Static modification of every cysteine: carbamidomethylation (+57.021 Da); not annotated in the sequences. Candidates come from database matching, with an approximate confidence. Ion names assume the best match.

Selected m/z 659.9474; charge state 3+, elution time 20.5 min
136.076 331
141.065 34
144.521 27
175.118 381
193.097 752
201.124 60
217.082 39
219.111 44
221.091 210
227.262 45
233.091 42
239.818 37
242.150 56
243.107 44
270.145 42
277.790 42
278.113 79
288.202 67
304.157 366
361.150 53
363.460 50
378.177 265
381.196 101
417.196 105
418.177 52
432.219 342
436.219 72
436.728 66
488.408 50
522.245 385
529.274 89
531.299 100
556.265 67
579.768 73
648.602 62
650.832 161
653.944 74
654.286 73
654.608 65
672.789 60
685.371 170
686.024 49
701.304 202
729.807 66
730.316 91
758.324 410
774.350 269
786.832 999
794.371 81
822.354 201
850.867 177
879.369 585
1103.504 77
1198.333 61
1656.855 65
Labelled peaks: 786.83 [y16++], 193.10 [a2], 879.37 [y19++], 758.32 [y15++], 522.25 [y9++], 175.12 [y1], 304.16 [y2], 432.22 [y3], 136.08 [immonium Y], 221.09 [b2], 701.30 [y13++], 822.35 [y17++], 850.87 [y18++], 685.37 [y5], 529.27 [y4], 278.11 [b3], 653.94 [precursor-H2O+++], 579.77 [y10++], 436.22 [y7++], 729.81 [y14++], 672.79 [y12++], 243.11 [int. GGAG]
Candidate: GYGGAGGGGGEDGDADRPQER (very strong, 99%)
PTMs: none
Molecular formula: C77H116N28O34
Calculated mass: 1976.8209 Da
Precursor mass error: -0.3 ppm
Explained intensity: 71%
Cleavages seen: 16 of 20
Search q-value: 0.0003
Stretches of unproven order: G1-Y2, G10-E11, G13-D14, A15-D16

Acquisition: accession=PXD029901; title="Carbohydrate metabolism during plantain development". Sample source (organism): Musa AAB Group. The sample: material: fruit pulp; extract: phenol extraction, ammonium acetate precipitation, tryptic digest. Peptides were generated by digestion with trypsin. MS instrument: Q Exactive.